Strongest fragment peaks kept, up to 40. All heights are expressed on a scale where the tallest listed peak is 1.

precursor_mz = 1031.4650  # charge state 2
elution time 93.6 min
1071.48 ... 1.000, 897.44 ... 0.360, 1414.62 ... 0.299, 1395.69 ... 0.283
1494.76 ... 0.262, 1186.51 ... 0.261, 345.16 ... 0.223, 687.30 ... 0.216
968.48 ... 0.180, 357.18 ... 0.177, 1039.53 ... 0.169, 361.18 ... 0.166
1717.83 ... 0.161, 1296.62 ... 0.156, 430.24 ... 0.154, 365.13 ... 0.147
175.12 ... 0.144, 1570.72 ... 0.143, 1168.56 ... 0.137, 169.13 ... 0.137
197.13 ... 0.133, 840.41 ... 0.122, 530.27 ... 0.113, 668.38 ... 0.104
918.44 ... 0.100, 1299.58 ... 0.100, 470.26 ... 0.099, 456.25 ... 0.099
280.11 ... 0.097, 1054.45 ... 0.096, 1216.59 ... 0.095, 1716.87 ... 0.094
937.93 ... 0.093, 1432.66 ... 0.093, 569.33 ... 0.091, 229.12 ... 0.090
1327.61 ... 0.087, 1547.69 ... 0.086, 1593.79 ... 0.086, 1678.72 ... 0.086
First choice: LAC[+57.0215]FGVDLDPNSNEGNSPR [90%]
Mods: carbamidomethylation on C3 | Chemical formula: C85H132N26O32S | Precursor error: -3.3 ppm | Matched intensity: 37% | Bonds covered: 8 of 18 | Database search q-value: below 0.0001 | Species: Ruegeria pomeroyi | Stretches of unproven order: L1-C3, G5-V6, P10-E14, G15-P18
Fragment annotation: 175.12: y(1); 530.27: y(5); 1071.48: y(10); 1186.51: y(11); 1299.58: y(12); 1414.62: y(13); 1570.72: y(15); 345.16: b(3); 1054.45: y(10)-NH3; 365.13: internal C[+57.0215]FG
Another precursor seems to contribute: IENLVVVQEAAPLPGGDGER, charge 2, m/z 1032.04; its peaks: 357.18: b(3); 361.18: y(3); 470.26: b(4); 569.33: b(5); 687.30: y(7); 897.44: y(9); 968.48: y(10); 1168.56: y(12); 1296.62: y(13); 1395.69: y(14); 1494.76: y(15)

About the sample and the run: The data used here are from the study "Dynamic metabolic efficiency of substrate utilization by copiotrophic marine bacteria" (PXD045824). The study covers Alteromonas macleodii and Ruegeria pomeroyi DSS-3. Sample details: strain: DSS-3; material: cells; medium: acetate. The enzyme used for digestion was trypsin. Recorded on Orbitrap Fusion.